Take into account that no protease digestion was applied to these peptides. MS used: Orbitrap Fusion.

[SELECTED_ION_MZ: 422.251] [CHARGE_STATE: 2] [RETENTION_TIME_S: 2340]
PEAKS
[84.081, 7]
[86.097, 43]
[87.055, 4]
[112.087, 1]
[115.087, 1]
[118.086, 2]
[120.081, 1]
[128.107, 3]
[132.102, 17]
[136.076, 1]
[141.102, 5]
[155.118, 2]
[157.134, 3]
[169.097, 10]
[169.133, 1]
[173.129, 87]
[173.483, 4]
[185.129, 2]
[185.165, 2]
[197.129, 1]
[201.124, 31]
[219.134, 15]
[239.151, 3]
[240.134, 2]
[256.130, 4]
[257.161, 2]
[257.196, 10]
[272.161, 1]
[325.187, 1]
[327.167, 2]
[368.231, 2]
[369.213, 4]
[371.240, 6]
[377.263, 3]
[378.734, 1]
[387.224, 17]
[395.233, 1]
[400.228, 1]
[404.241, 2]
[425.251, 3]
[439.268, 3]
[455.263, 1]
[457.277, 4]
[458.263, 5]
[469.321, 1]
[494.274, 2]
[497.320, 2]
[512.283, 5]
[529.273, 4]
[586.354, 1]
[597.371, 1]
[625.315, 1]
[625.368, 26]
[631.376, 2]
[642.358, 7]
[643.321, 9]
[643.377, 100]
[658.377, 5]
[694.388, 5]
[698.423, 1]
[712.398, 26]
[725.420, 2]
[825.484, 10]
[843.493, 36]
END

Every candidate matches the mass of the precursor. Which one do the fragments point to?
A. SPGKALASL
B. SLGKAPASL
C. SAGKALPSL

Candidate B, SLGKAPASL. Count of matched b and y ions: 5 for A, 11 for B and 5 for C.

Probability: 99%
Assignments:
132.102	y1
219.134	y2
387.224	y4
458.263	y5
586.354	y6
643.377	y7
378.734	y8 2+
201.124	b2
457.277	b5
625.368	b7
712.398	b8
272.161	y3-H2O
240.134	b3-H2O
368.231	b4-H2O
369.213	b4-NH3
439.268	b5-H2O
694.388	b8-H2O
173.129	a2
597.371	a7
843.493	prec
141.102	int. AP-CO
169.097	int. AP
256.130	int. PAS
257.161	int. GKA
327.167	int. APAS
84.081	immonium K-NH3
86.097	immonium L/I